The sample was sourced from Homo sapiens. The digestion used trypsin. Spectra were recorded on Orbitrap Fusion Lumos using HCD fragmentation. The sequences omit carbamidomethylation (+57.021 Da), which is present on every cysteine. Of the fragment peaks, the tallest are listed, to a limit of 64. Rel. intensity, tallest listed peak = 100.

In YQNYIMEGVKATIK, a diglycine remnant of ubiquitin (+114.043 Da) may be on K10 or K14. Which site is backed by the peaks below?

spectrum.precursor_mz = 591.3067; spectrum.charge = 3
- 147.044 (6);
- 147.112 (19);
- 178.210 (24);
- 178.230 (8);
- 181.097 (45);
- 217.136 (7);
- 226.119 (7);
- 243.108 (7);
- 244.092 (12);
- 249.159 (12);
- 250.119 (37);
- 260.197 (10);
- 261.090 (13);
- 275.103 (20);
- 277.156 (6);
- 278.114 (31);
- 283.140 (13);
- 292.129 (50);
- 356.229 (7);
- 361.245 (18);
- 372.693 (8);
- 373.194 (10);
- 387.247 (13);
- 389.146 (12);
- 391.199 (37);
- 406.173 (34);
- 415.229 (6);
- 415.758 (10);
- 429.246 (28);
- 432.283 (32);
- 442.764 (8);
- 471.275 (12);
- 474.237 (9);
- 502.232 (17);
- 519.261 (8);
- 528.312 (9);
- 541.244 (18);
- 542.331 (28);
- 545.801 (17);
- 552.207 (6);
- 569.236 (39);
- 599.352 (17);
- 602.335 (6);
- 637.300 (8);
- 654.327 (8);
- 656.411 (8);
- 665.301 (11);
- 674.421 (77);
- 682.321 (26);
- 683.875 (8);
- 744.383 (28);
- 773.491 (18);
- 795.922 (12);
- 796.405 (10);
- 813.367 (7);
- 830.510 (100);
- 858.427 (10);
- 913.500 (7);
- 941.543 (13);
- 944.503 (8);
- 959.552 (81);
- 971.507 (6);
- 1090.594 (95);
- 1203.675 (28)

Localization to K10 is in line with y1 at 147.112, y3 at 361.245 and y4 at 432.283; localization to K14 is not. The answer is K10, corresponding to YQNYIMEGVK(gg)ATIK.

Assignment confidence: 0.99
Annotated peaks: y1 = 147.112 | y2 = 260.197 | y3 = 361.245 | y4 = 432.283 | y5 = 674.421 | y6 = 773.491 | y6 2+ = 387.247 | y7 = 830.510 | y7 2+ = 415.758 | y8 = 959.552 | y9 = 1090.594 | y9 2+ = 545.801 | y10 = 1203.675 | y11 2+ = 683.875 | b2 = 292.129 | b3 = 406.173 | b4 = 569.236 | b5 = 682.321 | b6 = 813.367 | y5-H2O = 656.411 | y8-H2O = 941.543 | y8-H2O 2+ = 471.275 | y13-H2O 2+ = 795.922 | y13-NH3 2+ = 796.405 | b2-NH3 = 275.103 | b3-NH3 = 389.146 | b4-NH3 = 552.207 | a4 = 541.244 | a5 = 654.327 | internal QN = 243.108 | internal YI-CO = 249.159 | internal NY-CO = 250.119 | internal ME = 261.090 | internal YI = 277.156 | internal NY = 278.114 | internal NYI = 391.199 | internal K(gg)AT = 415.229 | internal K(gg)ATI = 528.312